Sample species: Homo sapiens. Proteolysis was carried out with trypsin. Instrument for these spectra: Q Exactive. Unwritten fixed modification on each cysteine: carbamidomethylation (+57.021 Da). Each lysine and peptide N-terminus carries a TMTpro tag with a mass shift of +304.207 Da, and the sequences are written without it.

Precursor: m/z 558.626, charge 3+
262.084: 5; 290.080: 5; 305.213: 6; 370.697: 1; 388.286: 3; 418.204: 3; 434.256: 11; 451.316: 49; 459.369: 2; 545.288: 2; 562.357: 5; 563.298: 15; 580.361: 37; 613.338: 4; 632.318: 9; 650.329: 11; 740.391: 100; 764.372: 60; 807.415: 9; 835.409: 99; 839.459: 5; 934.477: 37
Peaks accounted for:
m/z 262.084: CE-CO internal
m/z 290.080: CE internal
m/z 305.213: intact tag
m/z 370.697: y3^2+
m/z 434.256: b1
m/z 451.316: y1
m/z 545.288: b2-H2O
m/z 563.298: b2
m/z 580.361: y2
m/z 632.318: b3-H2O
m/z 650.329: b3
m/z 740.391: y3
m/z 764.372: b4
m/z 807.415: a5
m/z 835.409: b5
m/z 839.459: y4
m/z 934.477: b6
Candidate: EESNAVCEK
Confidence in the match: 99%
Molecular formula: C57[13C]14H118N14[15N]4O25S; Calculated mass: 1672.8587 Da; Explained intensity: 97%; Cleavages seen: 8 of 8; Source protein: Alpha-2-macroglobulin (A2M, Q7SIH1); Peptide ends: one end was not made by the enzyme